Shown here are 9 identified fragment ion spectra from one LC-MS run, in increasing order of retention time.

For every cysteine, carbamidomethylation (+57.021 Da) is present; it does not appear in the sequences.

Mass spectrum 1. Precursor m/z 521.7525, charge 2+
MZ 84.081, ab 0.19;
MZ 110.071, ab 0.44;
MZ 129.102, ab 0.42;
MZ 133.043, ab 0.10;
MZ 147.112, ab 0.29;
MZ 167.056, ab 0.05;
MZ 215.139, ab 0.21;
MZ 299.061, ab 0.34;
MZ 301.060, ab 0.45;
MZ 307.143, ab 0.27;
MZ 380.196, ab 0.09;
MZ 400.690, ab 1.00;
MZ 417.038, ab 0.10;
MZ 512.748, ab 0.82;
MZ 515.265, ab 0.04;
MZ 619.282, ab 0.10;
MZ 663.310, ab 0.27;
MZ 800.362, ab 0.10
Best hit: ELHEQVCK, probability 99%
Modifications: only the fixed ones
Calculated mass: 1041.4913 Da
Precursor mass error: -0.8 ppm
Bond coverage: 4 of 7
Source protein: Acetyl-coenzyme A synthetase 1 (acsA1, Q88EH6)
Fragment assignments:
- imm(K-17), 84.081
- imm(H), 110.071
- y1-18, 129.102
- imm(C(cam)), 133.043
- y1, 147.112
- a2, 215.139
- y2, 307.143
- b3, 380.196
- y6(2+), 400.690
- precursor-18(2+), 512.748
- b5-18, 619.282
- y5, 663.310
- y6, 800.362

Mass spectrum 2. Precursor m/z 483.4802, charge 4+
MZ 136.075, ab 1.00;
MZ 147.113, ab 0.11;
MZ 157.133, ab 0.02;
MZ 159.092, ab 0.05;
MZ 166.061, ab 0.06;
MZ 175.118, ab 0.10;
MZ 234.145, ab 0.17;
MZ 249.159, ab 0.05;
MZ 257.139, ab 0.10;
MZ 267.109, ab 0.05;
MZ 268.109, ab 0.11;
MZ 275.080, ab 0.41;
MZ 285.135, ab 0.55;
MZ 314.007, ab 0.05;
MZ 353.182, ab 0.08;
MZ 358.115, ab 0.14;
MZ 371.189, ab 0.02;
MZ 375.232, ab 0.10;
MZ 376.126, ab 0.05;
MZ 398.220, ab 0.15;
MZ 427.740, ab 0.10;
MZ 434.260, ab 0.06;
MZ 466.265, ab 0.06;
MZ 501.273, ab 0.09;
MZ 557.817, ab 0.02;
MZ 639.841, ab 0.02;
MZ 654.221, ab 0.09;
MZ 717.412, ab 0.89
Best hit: NCTYDYLFHPSVSISK, probability 99%
Modifications: only the fixed ones
Calculated mass: 1929.8931 Da
Precursor mass error: -0.7 ppm
Bond coverage: 10 of 15
Source protein: DUF4223 domain-containing protein (PP_1249, Q88NG0)
Fragment assignments:
- imm(Y), 136.075
- y1, 147.113
- y2, 234.145
- int. FH-28, 257.139
- b2, 275.080
- int. FH, 285.135
- b3-18, 358.115
- int. PSVS, 371.189
- b3, 376.126
- int. LFH, 398.220
- y8(2+), 427.740
- y4, 434.260
- y9(2+), 501.273
- y10(2+), 557.817
- b5, 654.221
- y7, 717.412

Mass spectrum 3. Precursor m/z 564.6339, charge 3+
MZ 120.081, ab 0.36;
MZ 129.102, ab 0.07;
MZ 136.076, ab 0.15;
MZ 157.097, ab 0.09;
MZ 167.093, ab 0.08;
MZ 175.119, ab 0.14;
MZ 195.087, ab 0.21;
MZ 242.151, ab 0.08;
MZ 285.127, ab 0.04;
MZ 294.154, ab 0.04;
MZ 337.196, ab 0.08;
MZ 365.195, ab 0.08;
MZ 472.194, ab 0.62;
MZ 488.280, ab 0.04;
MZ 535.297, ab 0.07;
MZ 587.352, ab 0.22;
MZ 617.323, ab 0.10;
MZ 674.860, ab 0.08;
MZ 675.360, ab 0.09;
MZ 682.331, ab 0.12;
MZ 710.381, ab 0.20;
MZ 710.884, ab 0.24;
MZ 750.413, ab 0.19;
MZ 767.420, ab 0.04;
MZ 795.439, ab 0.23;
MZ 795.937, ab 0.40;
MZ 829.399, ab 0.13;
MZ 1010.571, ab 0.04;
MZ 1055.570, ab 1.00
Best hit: HGYNPLFLYGGVGLGK, probability 90%
Modifications: none
Calculated mass: 1690.8831 Da
Precursor mass error: -1.9 ppm
Bond coverage: 7 of 15
Source protein: Chromosomal replication initiator protein DnaA (dnaA, P0A116)
Fragment assignments:
- imm(F), 120.081
- y1-18, 129.102
- imm(Y), 136.076
- int. GV, 157.097
- a2, 167.093
- b2, 195.087
- b5(2+), 285.127
- b4, 472.194
- y7, 587.352
- b6, 682.331
- y8, 750.413
- b7, 829.399
- y10, 1010.571

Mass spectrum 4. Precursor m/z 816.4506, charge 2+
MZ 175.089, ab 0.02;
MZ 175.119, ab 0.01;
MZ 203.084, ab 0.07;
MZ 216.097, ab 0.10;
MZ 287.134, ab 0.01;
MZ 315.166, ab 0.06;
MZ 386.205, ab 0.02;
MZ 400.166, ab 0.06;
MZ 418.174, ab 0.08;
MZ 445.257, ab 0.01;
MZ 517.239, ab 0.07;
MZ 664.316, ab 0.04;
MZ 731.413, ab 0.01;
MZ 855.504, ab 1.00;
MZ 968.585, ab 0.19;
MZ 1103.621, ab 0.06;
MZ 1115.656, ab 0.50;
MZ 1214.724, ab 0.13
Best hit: MASQVFIPLTVGGGVR, probability 90%
Modifications: none
Calculated mass: 1630.8865 Da
Precursor mass error: +0.1 ppm
Bond coverage: 7 of 15
Source protein: Imidazole glycerol phosphate synthase subunit HisF (hisF, Q88R41)
Fragment assignments:
- a2, 175.089
- y1, 175.119
- b2, 203.084
- int. SQ, 216.097
- int. ASQ, 287.134
- int. SQV, 315.166
- int. ASQV, 386.205
- b4-18, 400.166
- b4, 418.174
- y5, 445.257
- b5, 517.239
- b6, 664.316
- y9, 855.504
- y10, 968.585
- y11, 1115.656
- y12, 1214.724

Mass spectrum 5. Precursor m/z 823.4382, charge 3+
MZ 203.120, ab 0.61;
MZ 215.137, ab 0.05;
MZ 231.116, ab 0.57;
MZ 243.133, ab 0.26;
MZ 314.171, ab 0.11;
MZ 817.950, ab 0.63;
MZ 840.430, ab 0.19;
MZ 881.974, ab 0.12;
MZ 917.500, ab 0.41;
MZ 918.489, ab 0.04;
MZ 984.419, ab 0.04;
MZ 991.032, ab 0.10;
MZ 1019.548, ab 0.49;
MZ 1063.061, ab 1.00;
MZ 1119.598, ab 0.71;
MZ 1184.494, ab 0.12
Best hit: VMLSGFAQPISLRLDHLNETAR, probability 90%
Modifications: none
Calculated mass: 2467.3006 Da
Precursor mass error: -3.2 ppm
Bond coverage: 8 of 21
Source protein: Protein OrfX2/OrfX3/P47 domain-containing protein (PP_2006, Q88LC9)
Fragment assignments:
- a2, 203.120
- b2, 231.116
- y14(2+), 817.950
- y7, 840.430
- y15(2+), 881.974
- y16(2+), 917.500
- y17(2+), 991.032
- y18(2+), 1019.548
- y19(2+), 1063.061
- y20(2+), 1119.598

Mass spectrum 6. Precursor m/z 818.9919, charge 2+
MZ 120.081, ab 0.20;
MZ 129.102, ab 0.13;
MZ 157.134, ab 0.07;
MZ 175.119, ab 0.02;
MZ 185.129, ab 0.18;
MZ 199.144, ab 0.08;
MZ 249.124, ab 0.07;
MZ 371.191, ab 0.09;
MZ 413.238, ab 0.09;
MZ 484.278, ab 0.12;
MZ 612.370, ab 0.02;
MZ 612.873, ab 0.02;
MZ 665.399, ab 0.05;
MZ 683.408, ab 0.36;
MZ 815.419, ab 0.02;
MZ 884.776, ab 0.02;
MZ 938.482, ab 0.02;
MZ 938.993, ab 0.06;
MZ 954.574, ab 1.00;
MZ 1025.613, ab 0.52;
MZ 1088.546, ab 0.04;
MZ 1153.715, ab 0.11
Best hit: ALLDAKAPGIIGAITGR, probability 90%
Modifications: none
Calculated mass: 1635.9672 Da
Precursor mass error: +1.3 ppm
Bond coverage: 6 of 16
Source protein: 1-(5-phosphoribosyl)-5-[(5-phosphoribosylamino)methylideneamino] imidazole-4-carboxamide isomerase (hisA, Q88R42)
Fragment assignments:
- a2, 157.134
- y1, 175.119
- b2, 185.129
- b4, 413.238
- b5, 484.278
- b6, 612.370
- y13(2+), 612.873
- b7-18, 665.399
- b7, 683.408
- y10, 954.574
- y11, 1025.613
- y12, 1153.715

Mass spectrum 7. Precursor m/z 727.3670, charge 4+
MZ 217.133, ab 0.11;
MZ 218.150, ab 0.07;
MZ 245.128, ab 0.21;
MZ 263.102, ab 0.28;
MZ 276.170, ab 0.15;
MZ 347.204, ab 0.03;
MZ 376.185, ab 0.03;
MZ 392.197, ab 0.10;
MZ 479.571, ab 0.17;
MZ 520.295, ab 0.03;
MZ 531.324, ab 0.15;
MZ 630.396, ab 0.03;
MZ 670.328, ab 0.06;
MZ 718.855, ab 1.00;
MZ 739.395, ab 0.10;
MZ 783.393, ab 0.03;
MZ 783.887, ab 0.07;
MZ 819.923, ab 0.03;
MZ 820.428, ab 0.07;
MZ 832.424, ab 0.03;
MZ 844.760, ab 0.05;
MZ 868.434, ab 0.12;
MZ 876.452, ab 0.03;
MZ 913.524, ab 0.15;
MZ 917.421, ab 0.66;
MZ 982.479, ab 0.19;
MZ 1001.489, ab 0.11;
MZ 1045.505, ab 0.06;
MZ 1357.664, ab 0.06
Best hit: FDIPVKDADLENLPFFKPEEGSAEAK, probability 90%
Modifications: none
Calculated mass: 2905.4386 Da
Precursor mass error: +0.1 ppm
Bond coverage: 10 of 25
Source protein: Pyruvate dehydrogenase E1 component (aceE, Q88QZ5)
Fragment assignments:
- int. PF-28, 217.133
- y2, 218.150
- int. PF, 245.128
- b2, 263.102
- int. FK, 276.170
- b3, 376.185
- int. PFF, 392.197
- y13(3+), 479.571
- int. PFFK, 520.295
- y12(2+), 670.328
- y13(2+), 718.855
- y15(2+), 832.424
- y9, 917.421
- b9, 1001.489
- y10, 1045.505
- b12, 1357.664

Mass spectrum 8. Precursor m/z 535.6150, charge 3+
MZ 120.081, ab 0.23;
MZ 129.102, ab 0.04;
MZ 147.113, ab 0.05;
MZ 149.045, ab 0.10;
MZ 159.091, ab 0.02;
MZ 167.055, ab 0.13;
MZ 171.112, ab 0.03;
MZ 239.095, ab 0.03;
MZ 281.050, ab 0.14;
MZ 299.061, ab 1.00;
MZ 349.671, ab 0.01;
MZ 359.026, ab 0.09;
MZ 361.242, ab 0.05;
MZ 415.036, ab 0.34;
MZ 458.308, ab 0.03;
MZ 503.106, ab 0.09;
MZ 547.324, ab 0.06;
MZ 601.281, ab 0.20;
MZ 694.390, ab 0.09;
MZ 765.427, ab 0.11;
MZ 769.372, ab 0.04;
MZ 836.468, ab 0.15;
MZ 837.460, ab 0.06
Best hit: IGLSDDPAAAFWTIK, probability 99%
Modifications: none
Calculated mass: 1603.8246 Da
Precursor mass error: -0.9 ppm
Bond coverage: 8 of 14
Source protein: Metal-binding protein (PP_5378, Q88C05)
Fragment assignments:
- imm(F), 120.081
- y1-18, 129.102
- y1, 147.113
- imm(W), 159.091
- b2, 171.112
- y3, 361.242
- y4, 547.324
- b6, 601.281
- y5, 694.390
- y6, 765.427
- b8, 769.372
- y7, 836.468

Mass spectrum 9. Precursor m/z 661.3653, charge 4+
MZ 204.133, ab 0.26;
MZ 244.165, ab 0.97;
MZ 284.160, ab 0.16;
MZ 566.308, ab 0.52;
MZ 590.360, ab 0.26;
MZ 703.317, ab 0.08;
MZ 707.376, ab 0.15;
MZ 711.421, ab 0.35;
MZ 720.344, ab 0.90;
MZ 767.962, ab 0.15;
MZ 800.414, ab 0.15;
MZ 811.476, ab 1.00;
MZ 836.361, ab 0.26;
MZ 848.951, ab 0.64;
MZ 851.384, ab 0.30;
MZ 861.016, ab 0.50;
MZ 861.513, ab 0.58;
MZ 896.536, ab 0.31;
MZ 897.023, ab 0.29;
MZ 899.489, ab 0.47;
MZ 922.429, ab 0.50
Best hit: KAMFQNMAVSLIEHELIKTTLPK, probability 90%
Modifications: none
Calculated mass: 2641.4336 Da
Precursor mass error: -0.6 ppm
Bond coverage: 8 of 22
Source protein: Large ribosomal subunit protein bL17 (rplQ, Q88QL0)
Fragment assignments:
- y2, 244.165
- y10(2+), 590.360
- b6-17, 703.317
- y12(2+), 711.421
- b6, 720.344
- y13(2+), 767.962
- y14(2+), 811.476
- b7, 851.384
- y15(2+), 861.016
- y15(2+) iso1, 861.513
- y16(2+), 896.536
- b8, 922.429

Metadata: Sample source (organism): Pseudomonas putida KT2440. Experimental condition: strain: PaW85 (KT2440 isogenic); material: whole cells; genotype: truA deletion; medium: M9 glucose + casamino acids; time: mid-log phase. Enzyme: trypsin. Instrument: LTQ Orbitrap XL.